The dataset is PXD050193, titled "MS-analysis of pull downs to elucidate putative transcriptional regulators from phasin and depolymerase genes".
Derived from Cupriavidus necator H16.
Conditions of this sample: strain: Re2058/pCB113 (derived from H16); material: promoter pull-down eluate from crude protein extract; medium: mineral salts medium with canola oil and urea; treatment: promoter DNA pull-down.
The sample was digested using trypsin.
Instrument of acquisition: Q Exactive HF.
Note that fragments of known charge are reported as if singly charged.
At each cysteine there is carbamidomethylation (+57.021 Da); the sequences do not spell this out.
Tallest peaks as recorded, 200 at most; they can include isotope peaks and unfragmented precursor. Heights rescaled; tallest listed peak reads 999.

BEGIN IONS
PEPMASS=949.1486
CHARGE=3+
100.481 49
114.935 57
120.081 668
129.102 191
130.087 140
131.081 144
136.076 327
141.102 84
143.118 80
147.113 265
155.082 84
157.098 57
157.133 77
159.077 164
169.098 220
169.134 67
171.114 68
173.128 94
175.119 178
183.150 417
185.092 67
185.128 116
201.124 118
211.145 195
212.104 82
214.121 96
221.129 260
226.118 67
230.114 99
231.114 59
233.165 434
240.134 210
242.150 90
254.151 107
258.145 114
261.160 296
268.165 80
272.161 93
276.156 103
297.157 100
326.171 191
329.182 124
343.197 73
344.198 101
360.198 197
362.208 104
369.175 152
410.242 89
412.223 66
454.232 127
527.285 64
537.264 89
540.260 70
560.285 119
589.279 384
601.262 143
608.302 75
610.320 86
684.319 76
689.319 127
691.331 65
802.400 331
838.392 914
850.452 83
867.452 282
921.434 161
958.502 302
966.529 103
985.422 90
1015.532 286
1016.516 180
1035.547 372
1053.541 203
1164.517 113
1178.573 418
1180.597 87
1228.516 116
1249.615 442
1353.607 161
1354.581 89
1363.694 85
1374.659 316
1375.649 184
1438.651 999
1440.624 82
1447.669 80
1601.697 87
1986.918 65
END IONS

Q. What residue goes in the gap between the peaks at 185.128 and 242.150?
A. The separation is 57.022, consistent with glycine (G) at residue mass 57.021.

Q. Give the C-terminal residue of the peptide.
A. Lysine, i.e. K.

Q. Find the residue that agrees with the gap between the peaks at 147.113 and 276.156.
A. For a gap of 129.043, the match is glutamate (E), with residue mass 129.043.

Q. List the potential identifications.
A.
1. LAGPAAEGTVVSLAGLPLDQM(ox)PGGSTYEK	firm

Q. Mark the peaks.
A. 147.11 (y1) | 276.16 (y2) | 540.26 (y4) | 684.32 (y6) | 838.39 (y8) | 985.42 (y9) | 1228.52 (y11) | 1438.65 (y13) | 185.13 (b2) | 242.15 (b3) | 410.24 (b5) | 610.32 (b7) | 867.45 (b10) | 966.53 (b11) | 1053.54 (b12) | 129.10 (y1-H2O) | 130.09 (y1-NH3) | 258.15 (y2-H2O) | 921.43 (y9-CH4SO) | 1164.52 (y11-CH4SO) | 1374.66 (y13-CH4SO) | 1035.55 (b12-H2O) | 157.13 (a2) | 212.10 (PGG internal) | 226.12 (AGP internal) | 240.13 (PAA internal) | 254.15 (SLA-H2O internal) | 268.17 (GLP internal) | 272.16 (SLA internal) | 297.16 (AGPA internal) | 326.17 (PLD internal) | 329.18 (SLAG internal) | 369.18 (PAAE internal) | 454.23 (PLDQ internal) | 601.26 (PLDQM(ox) internal) | 136.08 (immonium Y)

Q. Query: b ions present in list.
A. b2, b3, b5, b7, b10, b11 and b12.

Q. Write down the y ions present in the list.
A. y1, y2, y4, y6, y8, y9, y11 and y13.

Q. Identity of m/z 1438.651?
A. The ion y13 accounts for m/z 1438.651: the last 13 residues (PLDQMPGGSTYEK), charge 1+.